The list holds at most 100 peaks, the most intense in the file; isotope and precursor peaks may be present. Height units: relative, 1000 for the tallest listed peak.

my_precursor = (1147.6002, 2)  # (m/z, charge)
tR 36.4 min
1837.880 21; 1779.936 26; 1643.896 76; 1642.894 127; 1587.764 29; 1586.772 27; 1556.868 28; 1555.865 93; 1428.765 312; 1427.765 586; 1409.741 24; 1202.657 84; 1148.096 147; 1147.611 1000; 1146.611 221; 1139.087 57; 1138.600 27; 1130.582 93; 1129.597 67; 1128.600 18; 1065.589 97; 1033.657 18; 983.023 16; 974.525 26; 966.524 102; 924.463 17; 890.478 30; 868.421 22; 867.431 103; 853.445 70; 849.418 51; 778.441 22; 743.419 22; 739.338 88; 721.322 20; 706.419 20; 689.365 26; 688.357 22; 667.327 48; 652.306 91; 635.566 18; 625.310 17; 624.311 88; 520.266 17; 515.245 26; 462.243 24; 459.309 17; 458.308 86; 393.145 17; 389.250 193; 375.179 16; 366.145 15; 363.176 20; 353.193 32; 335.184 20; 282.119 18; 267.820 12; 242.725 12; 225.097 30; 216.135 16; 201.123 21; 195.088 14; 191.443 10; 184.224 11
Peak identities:
ion	m/z
internal GH	195.088
b2	201.123
internal SK	216.135
internal HS	225.097
internal GHS	282.119
internal HSK-H2O	335.184
internal HSK	353.193
internal PQH	363.176
y3	389.250
internal PQHV	462.243
b5	515.245
a6	624.311
a6 isotope	625.310
b6	652.306
b7-H2O	721.322
b7	739.338
y13++	778.441
b8-H2O	849.418
y7	853.445
b8	867.431
y15++	890.478
y8	966.524
y17++	983.023
y9	1065.589
prec-H2O++	1138.600
prec-NH3++	1139.087
y10	1202.657
y12-H2O	1409.741
y12	1427.765
y12 isotope	1428.765
y13	1555.865
y13 isotope	1556.868
y14	1642.894
y14 isotope	1643.896
y15	1779.936
Assignment: SIEQGHSKPQHVLSVYDTLR
How sure: 99%
Competing matches: nothing close
Molecular formula: C100H160N30O32
Calculated monoisotopic mass: 2293.1815 Da
Error: +1.9 ppm
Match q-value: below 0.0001
Measured neutral mass: 2293.186 Da

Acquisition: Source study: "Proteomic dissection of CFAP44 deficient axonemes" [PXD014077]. Sampled organism(s): Leishmania mexicana MHOM/GT/2001/U1103. Sample details: strain: MHOM/GT/2001/U1103 Cas9 T7; material: flagellar skeletons (axonemes) of promastigotes; genotype: parental (Cas9 T7); extract: detergent- and salt-insoluble flagellar skeleton fraction. Proteolysis was carried out with trypsin. Precursors were fragmented using HCD; instrument: Q Exactive.